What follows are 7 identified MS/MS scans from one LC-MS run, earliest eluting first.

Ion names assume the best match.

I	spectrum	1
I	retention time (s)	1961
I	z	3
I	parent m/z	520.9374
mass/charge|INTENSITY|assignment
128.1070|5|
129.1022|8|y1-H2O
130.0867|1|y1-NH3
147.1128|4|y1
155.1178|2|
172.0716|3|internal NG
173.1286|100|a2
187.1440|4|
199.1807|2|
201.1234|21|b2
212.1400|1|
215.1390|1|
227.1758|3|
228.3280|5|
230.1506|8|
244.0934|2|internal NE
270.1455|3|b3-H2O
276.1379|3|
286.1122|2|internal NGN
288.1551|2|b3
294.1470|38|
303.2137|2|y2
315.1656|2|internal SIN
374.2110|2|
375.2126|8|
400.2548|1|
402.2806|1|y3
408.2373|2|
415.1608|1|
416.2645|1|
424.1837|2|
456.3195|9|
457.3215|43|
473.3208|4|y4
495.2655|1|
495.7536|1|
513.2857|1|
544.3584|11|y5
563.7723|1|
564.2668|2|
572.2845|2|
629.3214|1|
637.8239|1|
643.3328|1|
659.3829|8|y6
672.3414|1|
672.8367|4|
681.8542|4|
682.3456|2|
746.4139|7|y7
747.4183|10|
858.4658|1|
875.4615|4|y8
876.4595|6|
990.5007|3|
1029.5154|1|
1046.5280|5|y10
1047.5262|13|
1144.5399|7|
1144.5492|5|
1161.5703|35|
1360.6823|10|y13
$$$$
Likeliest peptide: TVSINGNESDAAVRK
Estimated probability: 99%
Monoisotopic mass: 1559.7903 Da
Mass error: +0.0 ppm
Neutral mass: 1559.790 Da

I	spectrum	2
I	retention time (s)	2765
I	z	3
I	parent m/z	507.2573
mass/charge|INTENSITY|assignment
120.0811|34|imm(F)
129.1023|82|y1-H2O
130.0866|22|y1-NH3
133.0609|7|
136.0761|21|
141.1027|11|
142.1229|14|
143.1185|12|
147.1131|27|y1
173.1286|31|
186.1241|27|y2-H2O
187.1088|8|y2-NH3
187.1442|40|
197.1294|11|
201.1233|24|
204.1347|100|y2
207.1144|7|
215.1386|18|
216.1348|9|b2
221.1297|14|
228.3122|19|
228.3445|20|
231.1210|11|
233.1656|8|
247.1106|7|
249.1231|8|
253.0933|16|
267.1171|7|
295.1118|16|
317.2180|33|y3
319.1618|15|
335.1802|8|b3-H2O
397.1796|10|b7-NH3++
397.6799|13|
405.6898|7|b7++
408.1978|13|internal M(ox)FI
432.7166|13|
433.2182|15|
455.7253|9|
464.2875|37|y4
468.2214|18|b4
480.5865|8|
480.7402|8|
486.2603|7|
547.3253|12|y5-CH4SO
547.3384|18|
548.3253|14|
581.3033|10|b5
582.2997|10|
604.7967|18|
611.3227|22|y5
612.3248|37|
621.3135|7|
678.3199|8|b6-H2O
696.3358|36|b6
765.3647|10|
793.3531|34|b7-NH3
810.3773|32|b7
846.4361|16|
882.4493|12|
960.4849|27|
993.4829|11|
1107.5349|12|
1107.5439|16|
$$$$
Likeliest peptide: SKHDLDNVM(ox)FIGK
Estimated probability: 99%
Monoisotopic mass: 1518.7501 Da
Mass error: +0.0 ppm
Neutral mass: 1518.750 Da

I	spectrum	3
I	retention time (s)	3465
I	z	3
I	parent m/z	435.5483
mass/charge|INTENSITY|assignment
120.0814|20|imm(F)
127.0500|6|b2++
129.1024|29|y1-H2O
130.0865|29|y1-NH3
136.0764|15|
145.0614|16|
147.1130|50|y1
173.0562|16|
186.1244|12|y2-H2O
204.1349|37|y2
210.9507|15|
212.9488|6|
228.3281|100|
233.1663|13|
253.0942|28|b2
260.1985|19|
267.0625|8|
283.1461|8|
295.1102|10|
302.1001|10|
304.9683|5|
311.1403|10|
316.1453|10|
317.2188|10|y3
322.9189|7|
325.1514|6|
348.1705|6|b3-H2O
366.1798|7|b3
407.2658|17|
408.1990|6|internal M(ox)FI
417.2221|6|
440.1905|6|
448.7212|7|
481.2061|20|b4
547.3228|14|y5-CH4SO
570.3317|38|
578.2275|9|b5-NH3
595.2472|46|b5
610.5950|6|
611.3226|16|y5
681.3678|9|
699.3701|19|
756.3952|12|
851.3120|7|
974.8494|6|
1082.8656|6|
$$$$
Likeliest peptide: HDLDNVM(ox)FIGK
Estimated probability: 99%
Monoisotopic mass: 1303.6231 Da
Mass error: -0.0 ppm
Neutral mass: 1303.623 Da
Further peaks fit a co-eluting peptide: DGEYFIK, 2+, precursor 436.21. Ions: b2 = 173.0562 | y2 = 260.1985 | b3 = 302.1001 | y3 = 407.2658 | y4 = 570.3317 | y5 = 699.3701 | y6 = 756.3952

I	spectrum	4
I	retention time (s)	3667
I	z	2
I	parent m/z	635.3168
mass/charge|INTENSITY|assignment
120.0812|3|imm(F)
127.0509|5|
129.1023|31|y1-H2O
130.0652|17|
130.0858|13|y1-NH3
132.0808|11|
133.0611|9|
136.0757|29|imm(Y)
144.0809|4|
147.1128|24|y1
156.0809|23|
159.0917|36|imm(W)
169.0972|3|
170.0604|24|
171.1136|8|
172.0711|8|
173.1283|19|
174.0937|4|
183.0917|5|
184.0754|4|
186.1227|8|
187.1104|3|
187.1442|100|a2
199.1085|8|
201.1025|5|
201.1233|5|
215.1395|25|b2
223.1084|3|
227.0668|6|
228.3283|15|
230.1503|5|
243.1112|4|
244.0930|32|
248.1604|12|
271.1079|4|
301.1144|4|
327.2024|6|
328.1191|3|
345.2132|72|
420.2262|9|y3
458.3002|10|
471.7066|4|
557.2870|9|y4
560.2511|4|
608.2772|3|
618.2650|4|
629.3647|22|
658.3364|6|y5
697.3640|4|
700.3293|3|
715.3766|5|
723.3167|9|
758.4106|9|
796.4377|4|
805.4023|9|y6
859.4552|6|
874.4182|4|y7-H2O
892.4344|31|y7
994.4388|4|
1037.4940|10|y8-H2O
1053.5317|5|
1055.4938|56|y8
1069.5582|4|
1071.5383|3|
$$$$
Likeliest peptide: TLYSFTHSWK
Estimated probability: 99%
Monoisotopic mass: 1268.6190 Da
Mass error: +0.1 ppm
Neutral mass: 1268.619 Da

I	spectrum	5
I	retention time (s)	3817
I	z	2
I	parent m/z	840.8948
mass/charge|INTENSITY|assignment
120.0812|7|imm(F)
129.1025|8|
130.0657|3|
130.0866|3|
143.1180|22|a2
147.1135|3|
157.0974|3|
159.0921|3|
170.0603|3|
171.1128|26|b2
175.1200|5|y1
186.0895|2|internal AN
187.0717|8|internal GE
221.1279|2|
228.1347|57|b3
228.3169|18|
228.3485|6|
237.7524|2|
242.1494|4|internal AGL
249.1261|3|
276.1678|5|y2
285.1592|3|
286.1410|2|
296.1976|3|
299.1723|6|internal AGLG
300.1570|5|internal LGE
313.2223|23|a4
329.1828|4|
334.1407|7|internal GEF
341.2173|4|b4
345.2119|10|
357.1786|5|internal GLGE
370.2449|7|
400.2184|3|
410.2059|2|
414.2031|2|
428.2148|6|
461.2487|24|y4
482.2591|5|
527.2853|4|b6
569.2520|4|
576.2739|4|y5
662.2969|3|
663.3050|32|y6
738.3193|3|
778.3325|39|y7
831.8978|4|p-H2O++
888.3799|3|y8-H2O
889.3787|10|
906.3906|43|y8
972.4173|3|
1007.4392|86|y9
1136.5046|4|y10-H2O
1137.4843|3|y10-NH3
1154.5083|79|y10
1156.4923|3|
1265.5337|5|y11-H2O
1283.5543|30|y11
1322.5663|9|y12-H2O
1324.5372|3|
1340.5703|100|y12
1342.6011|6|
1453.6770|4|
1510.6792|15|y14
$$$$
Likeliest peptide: VAGLGEFTQDSDANTR
Estimated probability: 99%
Monoisotopic mass: 1679.7751 Da
Mass error: -0.0 ppm
Neutral mass: 1679.775 Da

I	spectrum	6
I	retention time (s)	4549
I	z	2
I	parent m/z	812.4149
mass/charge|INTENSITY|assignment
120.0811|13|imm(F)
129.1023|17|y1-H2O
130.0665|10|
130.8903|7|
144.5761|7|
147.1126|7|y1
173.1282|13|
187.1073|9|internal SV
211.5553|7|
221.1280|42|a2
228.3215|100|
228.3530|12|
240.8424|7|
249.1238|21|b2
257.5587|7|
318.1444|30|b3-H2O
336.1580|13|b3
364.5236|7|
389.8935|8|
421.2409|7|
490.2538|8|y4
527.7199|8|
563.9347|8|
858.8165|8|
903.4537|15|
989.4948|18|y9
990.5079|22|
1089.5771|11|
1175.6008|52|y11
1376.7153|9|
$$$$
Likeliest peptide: TFSISVSGNQLVEDK
Estimated probability: 90%
Monoisotopic mass: 1622.8152 Da
Mass error: +0.0 ppm
Neutral mass: 1622.815 Da

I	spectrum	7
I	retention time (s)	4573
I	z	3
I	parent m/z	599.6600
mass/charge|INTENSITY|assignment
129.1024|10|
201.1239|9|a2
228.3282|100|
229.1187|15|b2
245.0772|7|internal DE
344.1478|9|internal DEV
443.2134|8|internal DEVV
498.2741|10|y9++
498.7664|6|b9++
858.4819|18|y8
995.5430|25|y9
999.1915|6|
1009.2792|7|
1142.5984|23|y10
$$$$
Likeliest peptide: IDEVVVFHGLSQANIR
Estimated probability: 90%
Monoisotopic mass: 1795.9581 Da
Mass error: +0.0 ppm
Neutral mass: 1795.958 Da

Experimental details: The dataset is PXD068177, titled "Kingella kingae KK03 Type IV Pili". The specimen is from Kingella kingae PYKK081. Recorded for this sample: strain: KK03; genotype: wild type; material: purified type IV pili; medium: chocolate agar. Digested with trypsin. Instrument: Orbitrap Exploris 480.